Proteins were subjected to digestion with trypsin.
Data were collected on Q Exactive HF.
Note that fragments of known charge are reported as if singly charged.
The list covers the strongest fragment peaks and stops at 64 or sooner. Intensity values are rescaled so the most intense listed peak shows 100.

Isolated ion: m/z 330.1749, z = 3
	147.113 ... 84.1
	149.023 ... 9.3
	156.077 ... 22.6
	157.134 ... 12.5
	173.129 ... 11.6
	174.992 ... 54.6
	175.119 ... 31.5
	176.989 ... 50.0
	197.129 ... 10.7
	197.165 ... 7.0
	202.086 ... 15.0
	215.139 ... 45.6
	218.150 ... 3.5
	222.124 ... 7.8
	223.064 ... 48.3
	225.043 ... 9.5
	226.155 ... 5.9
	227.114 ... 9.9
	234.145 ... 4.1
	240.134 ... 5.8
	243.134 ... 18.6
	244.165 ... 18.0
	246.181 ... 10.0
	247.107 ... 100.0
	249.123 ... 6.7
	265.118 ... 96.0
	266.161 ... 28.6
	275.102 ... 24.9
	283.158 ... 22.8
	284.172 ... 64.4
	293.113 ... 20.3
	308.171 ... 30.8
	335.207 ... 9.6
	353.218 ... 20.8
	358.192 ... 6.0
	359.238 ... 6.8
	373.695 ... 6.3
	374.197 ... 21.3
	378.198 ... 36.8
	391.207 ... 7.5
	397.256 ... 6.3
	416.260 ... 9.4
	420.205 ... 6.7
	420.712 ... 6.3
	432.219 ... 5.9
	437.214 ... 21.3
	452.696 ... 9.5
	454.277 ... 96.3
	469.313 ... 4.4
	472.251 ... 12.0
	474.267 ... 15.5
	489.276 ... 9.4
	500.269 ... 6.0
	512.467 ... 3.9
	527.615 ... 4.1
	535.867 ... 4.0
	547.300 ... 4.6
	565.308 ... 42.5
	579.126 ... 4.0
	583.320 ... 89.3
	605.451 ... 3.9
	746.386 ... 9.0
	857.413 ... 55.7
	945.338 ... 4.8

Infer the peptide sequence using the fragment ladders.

Charge 3+ and m/z 330.1749 put the neutral mass of the precursor at 987.503 Da.

We read the y series from the C-terminus, starting from water plus a proton (19.018):
y1 147.113: +128.095 = K
y2 284.172: +137.059 = H
y3 397.256: +113.084 = L/I
y4 454.277: +57.021 = G
y5 583.320: +129.043 = E
y6 746.386: +163.066 = Y
Gap between the last y ion and the whole peptide (MH+): 242.12 = possibly E + L/I, or K + N

Combined: [242.12]YEGLHK. These steps give only the mass of each gap. L = Leu or Ile.

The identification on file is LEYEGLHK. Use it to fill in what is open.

LE weighs 242.127, for the gap of 242.12.
The peptide's calculated mass is 987.503 Da.

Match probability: 99%
Matched peaks: y(1) at 147.113, a(2) at 215.139, b(2) at 243.134, int. EY-28 at 265.118, y(2)-18 at 266.161, int. EY-18 at 275.102, y(5)-18^2 at 283.158, y(2) at 284.172, int. EY at 293.113, int. GLH at 308.171, y(6)^2 at 373.695, a(3) at 378.198, y(3) at 397.256, int. EGLH at 437.214, y(4) at 454.277, y(5)-18 at 565.308, y(5) at 583.320, y(6) at 746.386, y(7)-18 at 857.413